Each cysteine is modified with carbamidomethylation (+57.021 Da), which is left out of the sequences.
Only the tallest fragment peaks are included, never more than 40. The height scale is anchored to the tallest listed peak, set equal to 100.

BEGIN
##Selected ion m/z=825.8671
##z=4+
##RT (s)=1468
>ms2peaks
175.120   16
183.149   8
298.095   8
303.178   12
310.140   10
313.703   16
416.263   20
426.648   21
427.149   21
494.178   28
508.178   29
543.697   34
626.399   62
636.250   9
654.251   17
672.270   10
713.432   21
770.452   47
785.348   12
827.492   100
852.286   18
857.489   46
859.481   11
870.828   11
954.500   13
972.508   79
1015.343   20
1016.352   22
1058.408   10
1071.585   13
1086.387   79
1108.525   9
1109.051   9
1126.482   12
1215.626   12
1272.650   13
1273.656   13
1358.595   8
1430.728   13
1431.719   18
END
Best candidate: HCHCEAGYAPPDCTTIGTGGSVDSGSPILQR (99%)
PTMs: only the fixed ones | Theoretical neutral mass: 3299.4394 Da | Explained intensity: 74% | Cleavages seen: 16 of 30 | Residues the ladder does not order: H1-C2, H3-G7, P10-I16, G17-T18, G20-S21, P27-I28
Peak labels: 175.120 y(1), 303.178 y(2), 416.263 y(3), 626.399 y(5), 313.703 y(5)++, 713.432 y(6), 770.452 y(7), 857.489 y(8), 972.508 y(9), 1071.585 y(10), 1215.626 y(12), 1272.650 y(13), 1430.728 y(15), 298.095 b(2), 852.286 b(7), 426.648 b(7)++, 1015.343 b(8), 508.178 b(8)++, 1086.387 b(9), 543.697 b(9)++, 954.500 y(9)-H2O, 310.140 int. PPD, 672.270 int. PPDCTT, 427.149 b(7)++ isotope, 1016.352 b(8) isotope, 1273.656 y(13) isotope, 1431.719 y(15) isotope

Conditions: Sample organism: Mustela nigripes. Semen pellets lysed in RIPA buffer with protease/phosphatase inhibitors; S-Trap tryptic digestion; C18 nanoLC (60 min) on Orbitrap Exploris 480, data-dependent top-30 HCD acquisition; label-free quantification with MSFragger/IonQuant. Sample details: material: semen (pooled by diet group); method: C18 nanoLC 60 min, Orbitrap Exploris 480, data-dependent acquisition. Protein cleavage by trypsin.